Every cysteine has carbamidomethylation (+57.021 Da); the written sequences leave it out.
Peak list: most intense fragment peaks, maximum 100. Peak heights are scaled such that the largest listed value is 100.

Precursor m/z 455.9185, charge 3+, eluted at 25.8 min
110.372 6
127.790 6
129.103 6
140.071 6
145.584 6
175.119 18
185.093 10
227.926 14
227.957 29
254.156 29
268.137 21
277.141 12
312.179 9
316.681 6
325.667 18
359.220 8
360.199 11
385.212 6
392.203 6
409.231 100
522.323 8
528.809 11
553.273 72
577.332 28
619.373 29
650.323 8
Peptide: [-17.0265]-QTPSRPPPLPHR, almost certain
Mods: cyclisation to pyroglutamate on the N-terminus | Chemical formula: C61H96N20O16 | Precursor error: +1.7 ppm | Cleavages seen: 9 of 11 | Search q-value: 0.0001 | Protein: KH domain-containing, RNA-binding, signal transduction-associated protein 1 (KHDRBS1, A0A0P6JCN4) | Protein positions: 32-43 | Species: Heterocephalus glaber | Measured neutral mass: 1364.734 Da | Residues the ladder does not order: Q1-T2, S4-R5
Explained peaks: 175.119 is y1; 312.179 is y2; 409.231 is y3; 522.323 is y4; 619.373 is y5; 528.809 is y9 2+; 577.332 is y10 2+; 553.273 is b5; 277.141 is b5 2+; 650.323 is b6; 325.667 is b6 2+; 392.203 is y3-NH3; 268.137 is b5-H2O 2+; 185.093 is a2

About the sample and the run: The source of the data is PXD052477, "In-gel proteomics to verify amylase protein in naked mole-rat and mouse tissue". The study covers Mus musculus and Heterocephalus glaber. Digest: trypsin. The measurements used Orbitrap Exploris 480 as the mass spectrometer and HCD for fragmentation.